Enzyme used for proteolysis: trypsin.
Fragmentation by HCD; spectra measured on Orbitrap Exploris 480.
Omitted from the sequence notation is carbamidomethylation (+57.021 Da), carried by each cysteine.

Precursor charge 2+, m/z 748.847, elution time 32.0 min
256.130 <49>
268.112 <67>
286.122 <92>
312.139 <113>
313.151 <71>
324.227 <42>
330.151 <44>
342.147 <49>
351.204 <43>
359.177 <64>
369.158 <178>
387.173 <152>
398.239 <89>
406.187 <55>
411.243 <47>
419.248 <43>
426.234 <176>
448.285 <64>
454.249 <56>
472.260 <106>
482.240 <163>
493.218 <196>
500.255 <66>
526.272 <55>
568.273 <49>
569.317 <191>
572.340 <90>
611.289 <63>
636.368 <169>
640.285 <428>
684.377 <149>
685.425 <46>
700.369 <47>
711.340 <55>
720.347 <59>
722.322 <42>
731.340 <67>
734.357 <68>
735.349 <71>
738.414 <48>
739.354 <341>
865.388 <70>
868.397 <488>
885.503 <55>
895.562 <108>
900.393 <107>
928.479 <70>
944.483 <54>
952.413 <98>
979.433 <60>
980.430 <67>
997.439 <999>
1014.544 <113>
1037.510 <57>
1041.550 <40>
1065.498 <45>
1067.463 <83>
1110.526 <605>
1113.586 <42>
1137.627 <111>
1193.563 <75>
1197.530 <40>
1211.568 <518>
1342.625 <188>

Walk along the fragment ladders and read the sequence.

For precursor m/z 748.847 and charge 2+: neutral mass 1495.679 Da.

From the C-terminus, the y series, with water plus one proton (19.018) as its origin:
y? 406.187: +387.169 = an unread stretch
y? 493.218: +87.031 = S
y? 640.285: +147.067 = F
y? 739.354: +99.069 = V
y? 868.397: +129.043 = E
y? 997.439: +129.042 = E
y? 1110.526: +113.087 = L/I
y? 1211.568: +101.042 = T
y? 1342.625: +131.057 = M
What remains between the final y ion and the whole peptide (MH+)? 154.06 = a gap that may be G + P (this step gives no order)

b ladder, read from the N-terminal end, beginning with a proton (1.007):
b? 286.122: +285.115 = an unread stretch
b? 387.173: +101.051 = T
b? 500.255: +113.082 = L/I

Combined: [154.06]MTLEEVFS[387.169]. These steps give only the mass of each gap. L stands for leucine or isoleucine, which have the same mass.

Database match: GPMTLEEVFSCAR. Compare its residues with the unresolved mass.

Gap 154.06 -> GP (154.074)
Gap 387.169 -> C[Carbamidomethyl]AR (387.169)
Total: 1495.680 Da calculated, 1495.679 Da from the precursor.

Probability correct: 99%
Ions assigned: y8 (997.439) | y9 (1110.526) | y10 (1211.568) | y7 (868.397) | y5 (640.285) | y6 (739.354) | y4 (493.218) | y11 (1342.625) | b4-H2O (369.158) | b5-H2O (482.240) | b4 (387.173) | a5 (472.260) | b3 (286.122) | y10-H2O (1193.563) | b3-H2O (268.112) | y8-NH3 (980.430) | b5 (500.255) | a4 (359.177) | b6-H2O (611.289) | y8-H2O (979.433) | y12++ (720.347) | y3 (406.187) | y12-H2O++ (711.340) | y6-NH3 (722.322)